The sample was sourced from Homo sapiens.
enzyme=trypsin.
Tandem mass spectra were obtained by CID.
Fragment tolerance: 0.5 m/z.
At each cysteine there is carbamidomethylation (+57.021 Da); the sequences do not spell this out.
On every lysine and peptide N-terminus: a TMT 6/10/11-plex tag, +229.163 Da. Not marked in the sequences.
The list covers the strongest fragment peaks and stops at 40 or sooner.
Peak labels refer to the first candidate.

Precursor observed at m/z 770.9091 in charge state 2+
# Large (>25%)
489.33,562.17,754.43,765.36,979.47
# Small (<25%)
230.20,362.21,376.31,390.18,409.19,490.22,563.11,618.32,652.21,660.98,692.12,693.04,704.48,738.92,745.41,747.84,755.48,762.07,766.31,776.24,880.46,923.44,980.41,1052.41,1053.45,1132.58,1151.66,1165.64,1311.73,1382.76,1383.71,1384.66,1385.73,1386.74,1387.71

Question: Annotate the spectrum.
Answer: {"376.31": "y1", "489.33": "y2", "618.32": "y3", "765.36": "y4", "880.46": "y5", "979.47": "y6", "1151.66": "y8", "390.18": "b1", "562.17": "b3", "776.24": "b5", "923.44": "b6", "1052.41": "b7", "1165.64": "b8", "362.21": "a1", "762.07": "precursor-H2O++", "563.11": "b3 isotope", "766.31": "y4 isotope", "980.41": "y6 isotope", "1053.45": "b7 isotope"}

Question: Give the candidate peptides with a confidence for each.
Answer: CGDVDFEIK
Confidence in the match: very high, 99%